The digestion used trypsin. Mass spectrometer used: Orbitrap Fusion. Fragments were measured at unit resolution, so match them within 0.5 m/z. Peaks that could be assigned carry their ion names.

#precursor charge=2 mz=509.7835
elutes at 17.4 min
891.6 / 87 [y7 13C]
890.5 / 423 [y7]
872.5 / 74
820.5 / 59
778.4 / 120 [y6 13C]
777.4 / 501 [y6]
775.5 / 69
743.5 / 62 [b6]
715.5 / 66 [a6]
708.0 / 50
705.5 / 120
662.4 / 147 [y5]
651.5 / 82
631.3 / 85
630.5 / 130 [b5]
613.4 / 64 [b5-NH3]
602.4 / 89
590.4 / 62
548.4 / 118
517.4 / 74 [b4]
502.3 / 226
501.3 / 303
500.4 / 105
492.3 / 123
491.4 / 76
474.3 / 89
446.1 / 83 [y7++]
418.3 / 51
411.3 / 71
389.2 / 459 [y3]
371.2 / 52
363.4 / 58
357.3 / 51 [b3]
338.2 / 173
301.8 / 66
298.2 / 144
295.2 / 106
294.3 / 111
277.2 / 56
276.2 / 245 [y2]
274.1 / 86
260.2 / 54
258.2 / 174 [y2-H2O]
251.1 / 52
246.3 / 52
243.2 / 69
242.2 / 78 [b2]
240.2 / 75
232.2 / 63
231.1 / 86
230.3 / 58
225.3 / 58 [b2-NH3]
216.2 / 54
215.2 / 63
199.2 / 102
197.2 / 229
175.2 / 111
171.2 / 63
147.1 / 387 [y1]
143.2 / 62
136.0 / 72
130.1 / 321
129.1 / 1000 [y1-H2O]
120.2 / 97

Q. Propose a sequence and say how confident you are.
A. KIDC[Carbamidomethyl]ILEK
Est. probability: 99%
Not ruled out: none close

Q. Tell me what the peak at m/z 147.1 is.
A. m/z 147.1 = y1; the last residue (K), charge 1+.

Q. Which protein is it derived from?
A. Ribosome-recycling factor (frr, P57328), residues 170 to 177.

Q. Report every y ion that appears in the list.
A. y1, y2, y3, y5, y6 and y7.